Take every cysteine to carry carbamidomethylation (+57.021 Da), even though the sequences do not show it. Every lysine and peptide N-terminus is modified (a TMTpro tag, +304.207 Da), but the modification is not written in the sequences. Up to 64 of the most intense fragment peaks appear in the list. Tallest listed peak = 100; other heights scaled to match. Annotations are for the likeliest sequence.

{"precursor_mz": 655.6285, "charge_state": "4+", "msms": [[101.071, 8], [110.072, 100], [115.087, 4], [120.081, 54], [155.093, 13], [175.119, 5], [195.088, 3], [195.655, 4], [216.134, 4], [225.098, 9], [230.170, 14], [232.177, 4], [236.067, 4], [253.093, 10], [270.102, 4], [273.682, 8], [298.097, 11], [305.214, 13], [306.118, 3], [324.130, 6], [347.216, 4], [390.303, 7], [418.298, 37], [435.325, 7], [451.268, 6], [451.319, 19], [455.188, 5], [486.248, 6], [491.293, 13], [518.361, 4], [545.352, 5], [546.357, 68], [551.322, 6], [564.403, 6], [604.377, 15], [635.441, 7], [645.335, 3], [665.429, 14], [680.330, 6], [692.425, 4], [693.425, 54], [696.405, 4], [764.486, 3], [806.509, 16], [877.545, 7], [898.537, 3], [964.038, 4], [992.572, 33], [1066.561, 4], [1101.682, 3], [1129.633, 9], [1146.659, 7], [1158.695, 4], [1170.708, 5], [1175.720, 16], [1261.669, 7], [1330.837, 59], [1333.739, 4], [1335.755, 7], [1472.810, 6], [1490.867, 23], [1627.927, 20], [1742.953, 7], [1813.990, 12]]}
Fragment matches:
y(1) +K 451.319
y(2) +L 564.403
y(3) +A 635.441
y(4) +E 764.486
y(9) 1330.837
y(10) +C 1490.867
y(11) +H 1627.927
y(12) +D 1742.953
y(13) +A 1813.990
y(14)++ +I 964.038
b(1) +L 418.298
b(2) +Q 546.357
b(3) +F 693.425
b(4) +I 806.509
b(5) +A 877.545
b(6) +D 992.572
b(7) +H 1129.633
b(8)++ +C 645.335
a(1) 390.303
a(2) 518.361
a(3) 665.429
internal DH-CO 225.098
internal DH 253.093
internal HC-CO 270.102
internal HC 298.097
internal ADH 324.130
internal PTLRVE 696.405
imm. Q 101.071
imm. H 110.072
imm. F 120.081
intact tag 305.214
Call: LQFIADHCPTLRVEALK
ID confidence: secure, 99%
Modifications: only the fixed ones
Molecular formula: C106[13C]14H197N27[15N]4O31S
Monoisotopic mass: 2618.4864 Da
Share of listed intensity explained: 75%
Backbone bonds with an ion: 12 of 16
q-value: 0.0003
Source protein: COP9 signalosome complex subunit 1 (GPS1, Q13098)
Species: Homo sapiens

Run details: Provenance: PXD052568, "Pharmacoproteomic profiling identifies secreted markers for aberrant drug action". This one is from Homo sapiens. Conditions of this sample: strain: HepaRG. The proteins had been digested by trypsin.